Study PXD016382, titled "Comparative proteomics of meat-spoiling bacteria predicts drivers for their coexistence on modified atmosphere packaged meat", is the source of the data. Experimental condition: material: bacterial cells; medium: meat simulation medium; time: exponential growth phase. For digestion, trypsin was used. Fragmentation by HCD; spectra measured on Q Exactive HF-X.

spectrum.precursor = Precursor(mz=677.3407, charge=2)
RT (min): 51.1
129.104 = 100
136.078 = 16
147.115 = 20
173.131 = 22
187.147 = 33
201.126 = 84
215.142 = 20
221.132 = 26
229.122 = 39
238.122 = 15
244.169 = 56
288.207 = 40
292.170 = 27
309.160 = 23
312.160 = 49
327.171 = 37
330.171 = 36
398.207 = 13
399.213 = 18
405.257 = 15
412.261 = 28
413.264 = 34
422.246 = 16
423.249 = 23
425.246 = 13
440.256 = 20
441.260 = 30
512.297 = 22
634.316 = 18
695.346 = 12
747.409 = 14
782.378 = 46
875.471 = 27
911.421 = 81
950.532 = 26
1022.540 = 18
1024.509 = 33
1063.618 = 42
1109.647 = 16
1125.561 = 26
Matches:
1. DLTIESYEDLR [near certain, 99%]
Mods: none | Calculated monoisotopic mass: 1352.6460 Da | Explained intensity: 39% | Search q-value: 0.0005 | Source protein: Proline--tRNA ligase (proS, A0A7Z8G4K5) | Location: 375-385 | Species: Carnobacterium divergens | Measured neutral mass: 1352.667 Da
Identified fragments:
288.207	y(2)
695.346	y(5)
782.378	y(6)
911.421	y(7)
1024.509	y(8)
1125.561	y(9)
229.122	b(2)
330.171	b(3)
312.160	b(3)-H2O
425.246	b(4)-H2O
201.126	a(2)
136.078	Imm-Y